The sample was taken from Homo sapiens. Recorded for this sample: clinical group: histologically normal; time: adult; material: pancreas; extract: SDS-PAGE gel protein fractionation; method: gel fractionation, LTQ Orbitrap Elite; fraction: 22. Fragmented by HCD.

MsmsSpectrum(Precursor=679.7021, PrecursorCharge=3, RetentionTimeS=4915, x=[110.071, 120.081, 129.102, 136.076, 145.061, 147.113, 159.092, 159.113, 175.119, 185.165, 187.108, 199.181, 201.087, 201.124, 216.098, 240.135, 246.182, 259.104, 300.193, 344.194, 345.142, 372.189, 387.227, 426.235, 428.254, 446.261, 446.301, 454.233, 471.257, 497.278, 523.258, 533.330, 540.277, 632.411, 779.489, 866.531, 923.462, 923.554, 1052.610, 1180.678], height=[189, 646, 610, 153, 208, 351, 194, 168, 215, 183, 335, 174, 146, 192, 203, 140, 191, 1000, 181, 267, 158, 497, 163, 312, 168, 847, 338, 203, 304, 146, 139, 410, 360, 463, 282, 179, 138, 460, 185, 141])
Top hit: SGNLVSVLSGAEGSFVSSLVK
Match probability: 90%
Elemental formula: C89H149N23O31 | Calculated mass: 2036.0790 Da | Mass error: +2.7 ppm | Intensity explained: 52% | Precursor neutral mass: 2036.084 Da
Identified fragments: b3 = 259.104; F immonium = 120.081; y1-H2O = 129.102; b4 = 372.189; y5 = 533.330; b6-H2O = 540.277; y1 = 147.113; y4 = 446.301; b5 = 471.257; a4 = 344.194; b2 = 145.061; internal-SGA = 216.098; b5-NH3 = 454.233; y2 = 246.182; internal-LVS = 300.193; internal-SVLS = 387.227; internal-SGAE = 345.142